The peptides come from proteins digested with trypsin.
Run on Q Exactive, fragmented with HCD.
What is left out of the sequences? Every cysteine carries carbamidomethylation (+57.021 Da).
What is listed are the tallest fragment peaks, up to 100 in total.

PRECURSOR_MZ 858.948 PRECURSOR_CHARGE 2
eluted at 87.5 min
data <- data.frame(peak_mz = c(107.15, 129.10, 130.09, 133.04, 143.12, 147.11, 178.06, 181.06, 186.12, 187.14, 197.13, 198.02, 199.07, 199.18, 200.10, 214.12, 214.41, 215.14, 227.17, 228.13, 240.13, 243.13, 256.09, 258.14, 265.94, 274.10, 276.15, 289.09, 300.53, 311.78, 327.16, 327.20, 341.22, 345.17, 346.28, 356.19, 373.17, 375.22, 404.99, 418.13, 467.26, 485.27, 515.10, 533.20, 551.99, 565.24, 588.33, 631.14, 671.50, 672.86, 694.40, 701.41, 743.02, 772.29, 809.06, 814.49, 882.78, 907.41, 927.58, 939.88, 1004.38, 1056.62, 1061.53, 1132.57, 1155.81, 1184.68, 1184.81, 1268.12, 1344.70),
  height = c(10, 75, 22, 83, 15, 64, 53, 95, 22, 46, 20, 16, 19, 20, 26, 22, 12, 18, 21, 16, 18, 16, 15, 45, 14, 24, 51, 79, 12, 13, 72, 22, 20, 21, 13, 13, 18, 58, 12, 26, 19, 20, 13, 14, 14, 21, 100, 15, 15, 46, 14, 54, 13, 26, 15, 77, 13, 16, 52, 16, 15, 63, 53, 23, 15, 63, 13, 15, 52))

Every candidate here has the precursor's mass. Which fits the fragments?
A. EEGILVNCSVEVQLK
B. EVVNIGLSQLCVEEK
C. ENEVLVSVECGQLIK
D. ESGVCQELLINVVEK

(D)

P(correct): 0.99
Matched peaks:
129.10: y1-H2O
130.09: y1-NH3
133.04: imm(C(cam))
147.11: y1
186.12: internal-NV-CO
199.07: b2-H2O
199.18: internal-LL-CO
214.12: internal-NV
215.14: internal-EL-CO
227.17: internal-LL
228.13: internal-IN
243.13: internal-EL
256.09: b3-H2O
258.14: y2-H2O
274.10: b3
276.15: y2
289.09: internal-CQ
327.20: internal-INV
341.22: internal-LIN
345.17: a4
373.17: b4
375.22: y3
418.13: internal-CQE
533.20: b5
588.33: y5
672.86: y11++
701.41: y6
772.29: b7-H2O
814.49: y7
927.58: y8
1056.62: y9
1184.68: y10
1344.70: y11